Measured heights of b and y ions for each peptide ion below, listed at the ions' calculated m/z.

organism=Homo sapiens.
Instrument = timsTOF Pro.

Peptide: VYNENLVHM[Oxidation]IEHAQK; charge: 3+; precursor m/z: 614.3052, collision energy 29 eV
263.14 / 21 b2
346.21 / 64 y3
483.27 / 30 y4
505.25 / 59 y8++
611.32 / 39 y10++
612.31 / 39 y5
615.30 / 100 b10++
668.35 / 73 y11++
732.87 / 51 y12++
733.35 / 56 b6
789.89 / 87 y13++
832.42 / 11 b7
871.42 / 81 y14++
872.43 / 30 y7
1108.56 / 37 y9

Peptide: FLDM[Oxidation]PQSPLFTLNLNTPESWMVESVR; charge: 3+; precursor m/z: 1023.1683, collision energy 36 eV
490.26 / 57 y4
523.22 / 52 b4
589.33 / 82 y5
610.29 / 96 y10++
620.27 / 92 b5
720.37 / 100 y6
748.33 / 60 b6
774.38 / 100 y13++
906.45 / 84 y7
1160.59 / 72 y20++
1192.57 / 55 b10
1219.58 / 40 y10
1320.63 / 23 y11

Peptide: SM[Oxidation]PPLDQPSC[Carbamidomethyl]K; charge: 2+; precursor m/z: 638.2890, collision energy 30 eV
235.07 / 67 b2
307.14 / 70 y2
491.23 / 100 y4
785.35 / 85 b7
944.45 / 67 y8
1041.50 / 16 y9

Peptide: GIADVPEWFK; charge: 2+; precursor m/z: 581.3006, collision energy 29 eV
357.18 / 64 b4
456.25 / 45 b5
480.26 / 62 y3
609.30 / 63 y4
682.34 / 66 b7
706.36 / 86 y5
805.42 / 20 y6
920.45 / 100 y7
991.49 / 44 y8

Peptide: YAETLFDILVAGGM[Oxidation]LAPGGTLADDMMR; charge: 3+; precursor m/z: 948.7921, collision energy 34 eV
369.65 / 61 y6++
465.20 / 33 b4
582.26 / 100 y11++
617.78 / 66 y12++
674.32 / 51 y13++
725.35 / 53 b6
851.38 / 47 y7
953.46 / 21 b8
1009.44 / 36 y9
1066.47 / 24 y10
1066.55 / 27 b9
1163.52 / 13 y11
1236.65 / 49 b11

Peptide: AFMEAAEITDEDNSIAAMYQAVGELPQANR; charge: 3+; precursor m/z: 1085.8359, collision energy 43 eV
585.31 / 60 y5
621.27 / 81 b6
698.39 / 61 y6
827.44 / 100 y7
863.40 / 46 b8
866.45 / 66 y16++
884.46 / 94 y8
983.53 / 97 y9
1054.56 / 49 y10
1182.62 / 42 y11

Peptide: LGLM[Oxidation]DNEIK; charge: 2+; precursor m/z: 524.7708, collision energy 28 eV
431.23 / 84 b4
503.28 / 77 y4
546.26 / 100 b5
618.31 / 46 y5
789.34 / 62 b7
902.43 / 93 b8
935.45 / 65 y8

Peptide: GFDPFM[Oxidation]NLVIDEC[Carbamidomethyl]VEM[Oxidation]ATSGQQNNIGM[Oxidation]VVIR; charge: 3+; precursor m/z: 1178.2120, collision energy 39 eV
288.20 / 47 y2
387.27 / 84 y3
486.34 / 75 y4
564.25 / 51 b5
633.38 / 26 y5
672.86 / 59 y12++
690.40 / 22 y6
711.28 / 9 b6
716.37 / 8 y13++
802.41 / 72 y15++
803.48 / 100 y7
917.52 / 23 y8
938.41 / 33 b8
940.45 / 45 y17++
1031.57 / 53 y9
1037.48 / 70 b9
1070.00 / 53 y19++
1134.52 / 46 y20++
1150.56 / 49 b10
1159.63 / 24 y10
1192.04 / 97 y21++
1248.58 / 70 y22++
1265.59 / 46 b11
1298.11 / 57 y23++

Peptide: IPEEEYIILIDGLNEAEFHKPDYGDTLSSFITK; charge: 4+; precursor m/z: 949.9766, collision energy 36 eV
469.23 / 89 b4
598.27 / 37 b5
761.34 / 49 b6
795.46 / 52 y7
987.50 / 60 b8
1028.50 / 100 y18++
1150.05 / 65 y20++
1292.61 / 43 y23++

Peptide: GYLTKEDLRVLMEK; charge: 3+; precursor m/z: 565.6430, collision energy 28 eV
221.09 / 84 b2
276.16 / 78 y2
444.77 / 7 y7++
520.28 / 24 y4
538.79 / 90 b9++
563.32 / 19 b5
566.81 / 7 y9++
630.85 / 100 y10++
681.38 / 87 y11++
737.92 / 64 y12++
775.45 / 45 y6
807.39 / 18 b7
1132.60 / 84 y9

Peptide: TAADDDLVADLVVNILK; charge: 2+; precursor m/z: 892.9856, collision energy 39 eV
260.20 / 32 y2
359.16 / 95 b4
474.18 / 58 b5
487.32 / 30 y4
586.39 / 51 y5
589.21 / 60 b6
685.46 / 54 y6
702.29 / 14 b7
798.54 / 34 y7
801.36 / 43 b8
872.40 / 49 b9
913.57 / 53 y8
984.61 / 100 y9
987.43 / 40 b10
1083.68 / 45 y10
1100.51 / 12 b11
1196.76 / 5 y11

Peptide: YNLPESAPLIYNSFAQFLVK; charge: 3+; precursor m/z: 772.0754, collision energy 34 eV
278.11 / 81 b2
359.27 / 100 y3
391.20 / 62 b3
506.33 / 45 y4
527.29 / 45 y9++
608.82 / 69 y10++
634.39 / 60 y5
665.36 / 78 y11++
704.32 / 56 b6
705.43 / 55 y6
770.43 / 65 y13++
775.36 / 31 b7
805.95 / 92 y14++
852.50 / 32 y7
939.53 / 39 y8
962.51 / 43 y17++
985.50 / 14 b9
1019.06 / 94 y18++
1053.57 / 31 y9
1098.58 / 20 b10
1216.64 / 6 y10
1261.65 / 6 b11

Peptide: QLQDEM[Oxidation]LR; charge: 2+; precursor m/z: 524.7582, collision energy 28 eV
242.15 / 29 b2
288.20 / 26 y2
435.24 / 55 y3
564.28 / 63 y4
679.31 / 100 y5
807.37 / 78 y6
874.40 / 26 b7
920.45 / 35 y7

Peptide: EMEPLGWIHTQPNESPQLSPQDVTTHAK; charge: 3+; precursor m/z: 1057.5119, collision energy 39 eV
355.21 / 100 y3
390.13 / 69 b3
498.76 / 46 y9++
557.30 / 34 y5
598.82 / 57 y11++
600.27 / 32 b5
656.37 / 46 y6
711.37 / 65 y13++
754.89 / 31 y14++
843.37 / 16 b7
875.40 / 62 b15++
924.96 / 58 y17++
956.45 / 19 b8
988.99 / 42 y18++
996.51 / 52 y9
1044.50 / 46 b18++
1083.54 / 14 y10
1196.63 / 50 y11
1286.13 / 26 y23++